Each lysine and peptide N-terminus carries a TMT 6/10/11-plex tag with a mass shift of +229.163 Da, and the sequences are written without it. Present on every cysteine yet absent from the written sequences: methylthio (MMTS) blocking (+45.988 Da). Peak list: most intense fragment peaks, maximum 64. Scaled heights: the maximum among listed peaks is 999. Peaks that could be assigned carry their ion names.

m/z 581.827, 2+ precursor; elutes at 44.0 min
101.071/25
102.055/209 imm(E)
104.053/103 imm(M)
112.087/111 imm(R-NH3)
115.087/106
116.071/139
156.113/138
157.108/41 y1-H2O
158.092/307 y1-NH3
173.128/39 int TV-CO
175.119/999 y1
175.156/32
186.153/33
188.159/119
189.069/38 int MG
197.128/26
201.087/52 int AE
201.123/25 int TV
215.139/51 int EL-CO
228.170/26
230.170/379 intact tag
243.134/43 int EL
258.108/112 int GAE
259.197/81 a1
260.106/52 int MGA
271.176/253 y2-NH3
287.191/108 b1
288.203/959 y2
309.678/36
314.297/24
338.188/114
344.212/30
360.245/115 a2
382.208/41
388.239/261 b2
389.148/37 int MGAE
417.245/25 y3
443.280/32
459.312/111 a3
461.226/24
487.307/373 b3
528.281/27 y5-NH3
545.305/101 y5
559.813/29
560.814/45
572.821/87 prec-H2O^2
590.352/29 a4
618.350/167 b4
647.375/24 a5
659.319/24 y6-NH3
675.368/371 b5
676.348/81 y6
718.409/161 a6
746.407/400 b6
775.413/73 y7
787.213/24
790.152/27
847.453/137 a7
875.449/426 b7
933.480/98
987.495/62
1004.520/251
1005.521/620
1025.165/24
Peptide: GTVMGAELR
Match confidence: very high
Modified residues: only the fixed ones
Theoretical neutral mass: 1161.6379 Da
Share of listed intensity explained: 77%
Cleavages seen: 8 of 8
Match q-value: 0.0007
Neutral mass: 1161.639 Da
Peptide ends: one end was not made by the enzyme
Residues whose order the peaks leave open: none

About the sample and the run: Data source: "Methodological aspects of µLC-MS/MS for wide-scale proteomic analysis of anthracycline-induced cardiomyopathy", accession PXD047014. Material from Oryctolagus cuniculus was analysed. The sample: strain: New Zealand White; material: left ventricular myocardium; tmt channels: daunorubicin-treated and saline control, 3 animals each. Protease: trypsin. Precursors were fragmented using HCD; instrument: Q Exactive.